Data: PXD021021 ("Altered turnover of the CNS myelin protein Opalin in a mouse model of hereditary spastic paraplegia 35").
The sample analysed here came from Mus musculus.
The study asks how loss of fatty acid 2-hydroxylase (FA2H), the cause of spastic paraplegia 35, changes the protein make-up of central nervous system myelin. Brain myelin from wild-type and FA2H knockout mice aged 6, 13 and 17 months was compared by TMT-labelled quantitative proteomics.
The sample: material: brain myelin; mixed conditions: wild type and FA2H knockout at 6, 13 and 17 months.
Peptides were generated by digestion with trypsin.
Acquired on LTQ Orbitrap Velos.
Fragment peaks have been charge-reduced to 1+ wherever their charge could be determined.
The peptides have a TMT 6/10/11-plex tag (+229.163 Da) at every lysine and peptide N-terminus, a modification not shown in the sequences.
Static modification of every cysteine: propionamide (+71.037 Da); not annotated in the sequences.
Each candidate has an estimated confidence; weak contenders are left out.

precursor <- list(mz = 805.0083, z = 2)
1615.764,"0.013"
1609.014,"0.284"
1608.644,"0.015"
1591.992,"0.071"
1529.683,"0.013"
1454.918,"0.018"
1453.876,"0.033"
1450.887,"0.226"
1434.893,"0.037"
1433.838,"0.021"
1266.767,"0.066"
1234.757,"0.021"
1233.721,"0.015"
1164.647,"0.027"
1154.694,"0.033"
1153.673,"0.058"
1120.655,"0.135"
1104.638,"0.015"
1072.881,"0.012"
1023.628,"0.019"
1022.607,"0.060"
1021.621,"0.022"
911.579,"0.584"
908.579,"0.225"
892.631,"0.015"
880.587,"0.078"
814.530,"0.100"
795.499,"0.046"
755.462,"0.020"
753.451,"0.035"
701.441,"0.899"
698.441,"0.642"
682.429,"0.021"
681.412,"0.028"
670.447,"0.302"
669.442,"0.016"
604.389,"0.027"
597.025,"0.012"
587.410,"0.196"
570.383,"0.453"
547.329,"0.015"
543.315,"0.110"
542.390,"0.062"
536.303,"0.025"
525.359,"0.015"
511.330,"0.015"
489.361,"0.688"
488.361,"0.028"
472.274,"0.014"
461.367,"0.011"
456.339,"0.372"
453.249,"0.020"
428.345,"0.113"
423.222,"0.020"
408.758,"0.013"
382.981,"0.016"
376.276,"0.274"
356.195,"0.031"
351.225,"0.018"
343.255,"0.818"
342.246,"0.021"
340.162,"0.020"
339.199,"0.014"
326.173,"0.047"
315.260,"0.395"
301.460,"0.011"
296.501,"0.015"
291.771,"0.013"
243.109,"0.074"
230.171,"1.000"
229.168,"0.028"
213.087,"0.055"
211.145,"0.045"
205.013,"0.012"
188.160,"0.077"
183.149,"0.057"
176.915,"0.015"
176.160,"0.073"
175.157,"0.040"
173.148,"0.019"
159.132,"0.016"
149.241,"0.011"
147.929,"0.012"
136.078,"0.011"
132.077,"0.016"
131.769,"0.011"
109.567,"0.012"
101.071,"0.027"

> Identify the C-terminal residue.
Lysine, written K.

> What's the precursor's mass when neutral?
With 1.00728 as the proton mass, (m/z − 1.00728) × 2 = 1608.002 Da.

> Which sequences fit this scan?
LINQPLPDLK
P(correct): 99%
Lower-ranked matches: n/a

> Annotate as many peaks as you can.
Imm-Q (101.071), internal PL-28 (183.149), internal PL (211.145), internal PD (213.087), whole tag (230.171), internal NQ (243.109), a1 (315.260), internal LPD (326.173), internal NQP (340.162), b1 (343.255), internal INQ (356.195), y1 (376.276), internal PLPD (423.222), a2 (428.345), internal INQP (453.249), b2 (456.339), y2 (489.361), a3 (542.390), b3 (570.383), y3 (604.389), a4 (670.447), b4-17 (681.412), b4 (698.441), y4 (701.441), b5 (795.499), y5 (814.530), a6 (880.587), b6 (908.579), y6 (911.579), y7-18 (1021.621), y7-17 (1022.607), b8 (1120.655), y8 (1153.673), y9 (1266.767), precursor (1609.014)

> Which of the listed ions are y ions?
y1, y2, y3, y4, y5, y6, y8 and y9.

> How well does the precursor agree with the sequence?
Since the calculated m/z is 805.0081, the error works out to +0.3 ppm.